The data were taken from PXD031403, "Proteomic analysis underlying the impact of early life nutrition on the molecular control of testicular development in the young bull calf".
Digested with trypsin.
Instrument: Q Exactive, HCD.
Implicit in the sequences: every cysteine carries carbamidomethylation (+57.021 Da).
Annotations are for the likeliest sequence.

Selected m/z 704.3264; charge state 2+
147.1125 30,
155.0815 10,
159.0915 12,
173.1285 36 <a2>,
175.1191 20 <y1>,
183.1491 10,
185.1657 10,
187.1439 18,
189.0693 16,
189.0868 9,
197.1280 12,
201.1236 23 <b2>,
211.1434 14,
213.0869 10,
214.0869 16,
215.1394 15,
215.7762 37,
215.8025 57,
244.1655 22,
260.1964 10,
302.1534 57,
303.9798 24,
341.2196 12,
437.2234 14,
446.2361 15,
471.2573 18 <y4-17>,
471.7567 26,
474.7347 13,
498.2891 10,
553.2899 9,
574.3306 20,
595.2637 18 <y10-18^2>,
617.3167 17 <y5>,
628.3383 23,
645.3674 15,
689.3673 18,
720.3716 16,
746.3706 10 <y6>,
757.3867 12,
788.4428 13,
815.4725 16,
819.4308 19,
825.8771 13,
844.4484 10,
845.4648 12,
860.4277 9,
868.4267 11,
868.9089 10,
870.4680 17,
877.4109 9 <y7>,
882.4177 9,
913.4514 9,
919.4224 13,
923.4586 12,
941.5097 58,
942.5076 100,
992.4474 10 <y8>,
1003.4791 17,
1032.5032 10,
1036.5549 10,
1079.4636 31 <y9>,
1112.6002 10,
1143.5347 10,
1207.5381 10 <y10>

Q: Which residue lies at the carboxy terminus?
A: R = arginine.

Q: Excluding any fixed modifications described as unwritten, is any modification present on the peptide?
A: No, none to report.

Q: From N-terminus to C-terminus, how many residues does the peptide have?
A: A total of 12 residues.

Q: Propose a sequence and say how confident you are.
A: SLQSDMEELAER
Confidence: high, 99%
Could also be: none
Likely co-fragmented peptide: MGLYPGVLEPSSR, charge 2, m/z 703.36; its peaks: b2 189.0693, b3 302.1534, y4 446.2361, y8 844.4484, y9 941.5097